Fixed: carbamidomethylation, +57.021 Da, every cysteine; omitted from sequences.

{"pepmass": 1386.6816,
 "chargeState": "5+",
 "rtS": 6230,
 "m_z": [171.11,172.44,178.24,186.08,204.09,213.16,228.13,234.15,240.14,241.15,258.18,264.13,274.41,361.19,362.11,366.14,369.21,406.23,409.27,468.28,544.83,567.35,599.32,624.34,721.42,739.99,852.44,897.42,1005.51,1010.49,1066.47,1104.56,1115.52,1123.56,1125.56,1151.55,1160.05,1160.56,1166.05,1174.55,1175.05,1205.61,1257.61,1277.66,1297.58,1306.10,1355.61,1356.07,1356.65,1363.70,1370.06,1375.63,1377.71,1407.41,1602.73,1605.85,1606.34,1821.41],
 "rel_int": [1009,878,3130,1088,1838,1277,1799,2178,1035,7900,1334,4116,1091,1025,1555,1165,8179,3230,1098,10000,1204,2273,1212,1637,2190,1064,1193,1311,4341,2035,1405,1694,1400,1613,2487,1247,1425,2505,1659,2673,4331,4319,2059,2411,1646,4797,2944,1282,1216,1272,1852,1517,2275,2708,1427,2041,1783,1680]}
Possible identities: no peptide assigned

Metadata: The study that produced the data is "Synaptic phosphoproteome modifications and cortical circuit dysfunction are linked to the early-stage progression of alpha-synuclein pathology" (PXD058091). The analysed material came from Mus musculus. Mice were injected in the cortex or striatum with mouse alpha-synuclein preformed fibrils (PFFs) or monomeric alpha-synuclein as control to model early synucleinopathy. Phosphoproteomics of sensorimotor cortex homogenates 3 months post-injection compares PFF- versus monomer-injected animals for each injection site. Sample details: strain: C57; material: sensorimotor cortex homogenate; treatment: alpha-synuclein preformed fibrils; time: 3 months post-injection; extract: phosphopeptide enrichment (PolyMAC). Digestion protease: trypsin. Tandem mass spectra were obtained on Orbitrap Fusion Lumos by means of HCD fragmentation.